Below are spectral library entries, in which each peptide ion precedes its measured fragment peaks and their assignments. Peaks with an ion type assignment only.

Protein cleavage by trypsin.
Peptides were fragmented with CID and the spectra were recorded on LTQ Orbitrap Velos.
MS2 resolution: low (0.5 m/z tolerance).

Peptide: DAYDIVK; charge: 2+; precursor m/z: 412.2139
147.02 4 y1
159.00 16 a2
187.00 20 b2
246.16 3 y2
332.21 3 b3-H2O
350.12 4 b3
354.76 3 y6²⁺
359.27 5 y3
403.19 22 parent-H2O²⁺
474.26 14 y4
578.28 4 b5
637.33 100 y5
659.29 5 b6-H2O
677.31 4 b6
Confidence: 99%

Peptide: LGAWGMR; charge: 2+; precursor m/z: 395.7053
143.11 6 a2
159.11 6 imm(W)
171.05 43 b2
175.10 5 y1
242.12 23 b3
306.19 7 y2
310.69 33 y5²⁺
339.16 4 y6²⁺
363.18 95 y3
386.59 33 parent-H2O²⁺
400.24 12 a4
428.23 26 b4
549.32 100 y4
550.26 8 y4 iso1
616.35 5 b6
620.33 91 y5
621.31 11 y5 iso1
677.35 86 y6
678.36 12 y6 iso1
Confidence: 99%